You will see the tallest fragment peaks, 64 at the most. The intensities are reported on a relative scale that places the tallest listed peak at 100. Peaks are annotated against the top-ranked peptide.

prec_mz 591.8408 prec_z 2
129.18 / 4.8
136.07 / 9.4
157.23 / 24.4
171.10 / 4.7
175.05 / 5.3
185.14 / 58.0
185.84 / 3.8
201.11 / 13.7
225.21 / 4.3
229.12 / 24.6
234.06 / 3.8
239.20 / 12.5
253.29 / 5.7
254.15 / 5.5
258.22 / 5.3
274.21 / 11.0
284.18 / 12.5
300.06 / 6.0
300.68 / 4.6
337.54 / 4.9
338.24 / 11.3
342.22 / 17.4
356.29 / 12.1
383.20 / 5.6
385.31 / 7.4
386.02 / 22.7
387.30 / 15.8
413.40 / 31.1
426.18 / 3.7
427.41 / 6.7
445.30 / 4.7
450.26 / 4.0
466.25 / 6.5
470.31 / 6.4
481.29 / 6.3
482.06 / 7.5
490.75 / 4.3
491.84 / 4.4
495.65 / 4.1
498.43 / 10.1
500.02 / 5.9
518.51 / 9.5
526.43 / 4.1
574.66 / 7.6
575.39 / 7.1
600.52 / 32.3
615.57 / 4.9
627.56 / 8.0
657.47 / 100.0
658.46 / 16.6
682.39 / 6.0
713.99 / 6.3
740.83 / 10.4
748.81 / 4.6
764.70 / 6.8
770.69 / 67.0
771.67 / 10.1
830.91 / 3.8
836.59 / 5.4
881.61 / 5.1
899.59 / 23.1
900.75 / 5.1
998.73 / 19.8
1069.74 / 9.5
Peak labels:
* 129.18 = y1-H2O
* 157.23 = a2
* 185.14 = b2
* 258.22 = y2-H2O
* 284.18 = b3
* 385.31 = a4
* 386.02 = y7++
* 387.30 = y3-NH3
* 413.40 = b4
* 498.43 = a5
* 500.02 = y9++
* 526.43 = b5
* 600.52 = y5
* 657.47 = y6
* 658.46 = y6 isotope
* 770.69 = y7
* 771.67 = y7 isotope
* 881.61 = y8-H2O
* 899.59 = y8
* 900.75 = y8 isotope
* 998.73 = y9
* 1069.74 = y10
Peptide call: LAVELGPVQEK
Probability correct: 99%
Modifications: none
Calculated mass: 1181.6656 Da
Mass error: +1.2 ppm
Bonds covered: 6 of 10
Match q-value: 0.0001
Neutral mass: 1181.667 Da
Order not fixed by the main ion series: P7-K11

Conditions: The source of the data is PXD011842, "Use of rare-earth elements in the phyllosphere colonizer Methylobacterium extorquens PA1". This one is from Methylorubrum extorquens PA1. Recorded for this sample: strain: PA1; material: bacterial cells. The protease used was trypsin. The measurements used Orbitrap Fusion as the mass spectrometer and HCD for fragmentation. The fragment scans are low resolution (about ±0.5 m/z).